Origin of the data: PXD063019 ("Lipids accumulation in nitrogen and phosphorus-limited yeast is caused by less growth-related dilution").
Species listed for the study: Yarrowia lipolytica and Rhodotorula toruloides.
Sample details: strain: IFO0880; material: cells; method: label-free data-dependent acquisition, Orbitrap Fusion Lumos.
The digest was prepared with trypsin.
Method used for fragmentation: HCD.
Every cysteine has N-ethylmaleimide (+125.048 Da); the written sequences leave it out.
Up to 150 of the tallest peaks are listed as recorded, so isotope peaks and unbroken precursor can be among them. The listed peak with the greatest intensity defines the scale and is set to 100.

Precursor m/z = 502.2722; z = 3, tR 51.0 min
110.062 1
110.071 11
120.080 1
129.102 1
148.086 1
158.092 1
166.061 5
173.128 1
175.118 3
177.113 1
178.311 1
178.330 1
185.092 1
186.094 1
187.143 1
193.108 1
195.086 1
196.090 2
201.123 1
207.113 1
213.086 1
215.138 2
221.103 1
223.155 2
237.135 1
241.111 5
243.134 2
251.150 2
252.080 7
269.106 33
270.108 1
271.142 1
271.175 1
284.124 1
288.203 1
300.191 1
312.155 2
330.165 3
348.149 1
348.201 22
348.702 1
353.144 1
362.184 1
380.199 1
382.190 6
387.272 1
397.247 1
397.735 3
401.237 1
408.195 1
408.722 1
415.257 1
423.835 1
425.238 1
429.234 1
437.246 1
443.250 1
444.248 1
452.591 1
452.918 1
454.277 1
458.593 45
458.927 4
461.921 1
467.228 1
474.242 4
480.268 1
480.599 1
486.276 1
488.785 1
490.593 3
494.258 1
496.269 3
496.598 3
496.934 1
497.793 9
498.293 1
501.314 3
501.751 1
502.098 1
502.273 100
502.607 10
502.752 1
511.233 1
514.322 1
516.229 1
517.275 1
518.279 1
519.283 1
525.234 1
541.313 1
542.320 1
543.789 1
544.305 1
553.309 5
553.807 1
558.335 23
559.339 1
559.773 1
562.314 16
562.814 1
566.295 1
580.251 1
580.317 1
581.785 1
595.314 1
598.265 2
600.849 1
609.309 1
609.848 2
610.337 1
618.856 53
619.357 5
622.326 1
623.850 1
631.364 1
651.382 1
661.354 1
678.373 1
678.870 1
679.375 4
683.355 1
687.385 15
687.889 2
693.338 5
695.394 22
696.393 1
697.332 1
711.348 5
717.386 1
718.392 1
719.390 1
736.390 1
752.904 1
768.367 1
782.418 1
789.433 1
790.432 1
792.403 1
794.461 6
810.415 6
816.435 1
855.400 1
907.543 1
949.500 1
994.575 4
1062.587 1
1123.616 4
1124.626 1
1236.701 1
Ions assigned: 175.118 [y1], 288.203 [y2], 387.272 [y3], 558.335 [y5], 695.394 [y6], 348.201 [y6^2], 794.461 [y7], 397.735 [y7^2], 907.543 [y8], 454.277 [y8^2], 994.575 [y9], 497.793 [y9^2], 1123.616 [y10], 562.314 [y10^2], 1236.701 [y11], 618.856 [y11^2], 687.385 [y12^2], 458.593 [y12^3], 269.106 [b2], 382.190 [b3], 511.233 [b4], 598.265 [b5], 711.348 [b6], 810.415 [b7], 474.242 [b8^2], 559.773 [b10^2], 609.309 [b11^2], 158.092 [y1-NH3], 271.175 [y2-NH3], 541.313 [y5-NH3], 678.373 [y6-NH3], 488.785 [y9-H2O^2], 553.309 [y10-H2O^2], 609.848 [y11-H2O^2], 610.337 [y11-NH3^2], 580.251 [b5-H2O], 693.338 [b6-H2O], 792.403 [b7-H2O], 241.111 [a2], 683.355 [a6], 782.418 [a7], 496.269 [precursor-H2O^3], 496.598 [precursor-NH3^3], 502.273 [precursor^3], 752.904 [precursor^2], 173.128 [int. SL-CO], 195.086 [int. HG], 201.123 [int. SL], 215.138 [int. IE-CO], 223.155 [int. HI-CO], 237.135 [int. VH], 243.134 [int. IE], 251.150 [int. HI], 271.142 [int. GNV], 300.191 [int. SLV], 312.155 [int. IES-H2O], 330.165 [int. IES], 408.195 [int. VHGN], 429.234 [int. ESLV], 443.250 [int. IESL], 110.071 [immonium H], 270.108 [b2 iso1], 348.702 [y6^2 iso1], 458.927 [y12^3 iso1], 496.934 [precursor-NH3^3 iso1], 498.293 [y9^2 iso1], 502.607 [precursor^3 iso1], 553.807 [y10-H2O^2 iso1], 559.339 [y5 iso1], 562.814 [y10^2 iso1], 619.357 [y11^2 iso1], 687.889 [y12^2 iso1], 696.393 [y6 iso1], 1124.626 [y10 iso1]
Leading candidate: MHIESLVHGNVLR (very high, 99%)
Calculated mass: 1503.7980 Da; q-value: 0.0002; Residues whose order the peaks leave open: G9-N10